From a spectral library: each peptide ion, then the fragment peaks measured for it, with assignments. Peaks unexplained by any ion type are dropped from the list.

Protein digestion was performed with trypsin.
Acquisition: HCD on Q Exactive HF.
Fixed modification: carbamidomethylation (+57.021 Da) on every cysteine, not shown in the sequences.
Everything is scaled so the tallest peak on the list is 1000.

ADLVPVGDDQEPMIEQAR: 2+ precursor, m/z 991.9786
[
mass_to_charge:300.155, ab:1000, ion:b3
mass_to_charge:1584.727, ab:777, ion:y14
mass_to_charge:792.867, ab:665, ion:y14^2+
mass_to_charge:844.431, ab:307, ion:y7
mass_to_charge:1388.609, ab:233, ion:y12
mass_to_charge:399.223, ab:199, ion:b4
mass_to_charge:371.229, ab:185, ion:a4
mass_to_charge:169.133, ab:136, ion:internal-VP-CO
mass_to_charge:484.202, ab:124, ion:internal-PVGDD
mass_to_charge:272.161, ab:115, ion:a3
mass_to_charge:1101.521, ab:100, ion:y9
mass_to_charge:503.258, ab:68, ion:y4
mass_to_charge:973.470, ab:66, ion:y8
mass_to_charge:369.174, ab:60, ion:internal-PVGD
mass_to_charge:1216.545, ab:56, ion:y10
mass_to_charge:197.128, ab:52, ion:internal-VP
mass_to_charge:175.118, ab:48, ion:y1
mass_to_charge:842.410, ab:46, ion:y15^2+
mass_to_charge:246.157, ab:36, ion:y2
mass_to_charge:353.220, ab:33, ion:internal-VPVG
mass_to_charge:374.214, ab:25, ion:y3
]
Match confidence: firm

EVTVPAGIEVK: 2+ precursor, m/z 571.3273
[
mass_to_charge:713.418, ab:1000, ion:y7
mass_to_charge:201.123, ab:407, ion:a2
mass_to_charge:312.155, ab:391, ion:b3-H2O
mass_to_charge:913.532, ab:239, ion:y9
mass_to_charge:229.118, ab:145, ion:b2
mass_to_charge:357.214, ab:142, ion:y7^2+
mass_to_charge:468.246, ab:123, ion:internal-PAGIE
mass_to_charge:330.165, ab:114, ion:b3
mass_to_charge:211.108, ab:91, ion:b2-H2O
mass_to_charge:812.477, ab:89, ion:y8
mass_to_charge:411.223, ab:78, ion:b4-H2O
mass_to_charge:567.312, ab:76, ion:internal-PAGIEV
mass_to_charge:102.056, ab:50, ion:a1
mass_to_charge:616.365, ab:28, ion:y6
mass_to_charge:545.331, ab:25, ion:y5
mass_to_charge:375.221, ab:23, ion:y3
mass_to_charge:246.181, ab:22, ion:y2
mass_to_charge:147.113, ab:20, ion:y1
]
Match confidence: firm

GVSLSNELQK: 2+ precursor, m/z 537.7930
[
mass_to_charge:129.102, ab:1000, ion:a2
mass_to_charge:718.373, ab:661, ion:y6
mass_to_charge:918.489, ab:561, ion:y8
mass_to_charge:173.129, ab:358, ion:internal-SL-CO
mass_to_charge:157.097, ab:313, ion:b2
mass_to_charge:244.129, ab:182, ion:b3
mass_to_charge:831.460, ab:168, ion:y7
mass_to_charge:147.113, ab:168, ion:y1
mass_to_charge:201.124, ab:140, ion:internal-SL
mass_to_charge:226.118, ab:125, ion:b3-H2O
mass_to_charge:631.345, ab:112, ion:y5
mass_to_charge:275.171, ab:101, ion:y2
mass_to_charge:130.087, ab:92, ion:y1-NH3
mass_to_charge:258.146, ab:85, ion:y2-NH3
mass_to_charge:331.125, ab:77, ion:internal-SNE
mass_to_charge:388.257, ab:76, ion:y3
mass_to_charge:257.162, ab:64, ion:y2-H2O
mass_to_charge:450.747, ab:57, ion:y8-H2O^2+
mass_to_charge:900.472, ab:33, ion:y8-H2O
mass_to_charge:444.207, ab:29, ion:internal-LSNE
mass_to_charge:517.297, ab:27, ion:y4
mass_to_charge:339.204, ab:24, ion:b4-H2O
mass_to_charge:183.113, ab:23, ion:internal-SL-H2O
mass_to_charge:701.342, ab:21, ion:y6-NH3
mass_to_charge:783.391, ab:19, ion:b8-NH3
mass_to_charge:101.072, ab:18, ion:immonium Q
mass_to_charge:288.155, ab:18, ion:internal-SLS
]
Match confidence: firm

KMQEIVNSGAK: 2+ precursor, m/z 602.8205
[
mass_to_charge:129.102, ab:1000, ion:y1-H2O
mass_to_charge:1076.535, ab:384, ion:y10
mass_to_charge:945.502, ab:373, ion:y9
mass_to_charge:817.445, ab:258, ion:y8
mass_to_charge:476.244, ab:200, ion:y5
mass_to_charge:575.317, ab:199, ion:y6
mass_to_charge:147.113, ab:194, ion:y1
mass_to_charge:688.400, ab:193, ion:y7
mass_to_charge:594.309, ab:156, ion:prec-NH3^2+
mass_to_charge:260.142, ab:123, ion:b2
mass_to_charge:928.469, ab:116, ion:y9-NH3
mass_to_charge:362.203, ab:106, ion:y4
mass_to_charge:593.810, ab:69, ion:prec-H2O^2+
mass_to_charge:130.086, ab:60, ion:y1-NH3
mass_to_charge:388.200, ab:56, ion:b3
mass_to_charge:464.250, ab:53, ion:y9-H2O^2+
mass_to_charge:1058.535, ab:50, ion:b10
mass_to_charge:243.114, ab:48, ion:b2-NH3
mass_to_charge:260.107, ab:41, ion:internal-MQ
mass_to_charge:218.149, ab:40, ion:y2
mass_to_charge:613.305, ab:40, ion:b5-NH3
mass_to_charge:517.244, ab:40, ion:b4
mass_to_charge:101.108, ab:38, ion:a1
mass_to_charge:538.773, ab:38, ion:y10^2+
mass_to_charge:275.169, ab:37, ion:y3
mass_to_charge:389.147, ab:35, ion:internal-MQE
mass_to_charge:729.393, ab:33, ion:b6
mass_to_charge:370.191, ab:31, ion:b3-H2O
mass_to_charge:258.109, ab:28, ion:internal-QE
]
Match confidence: firm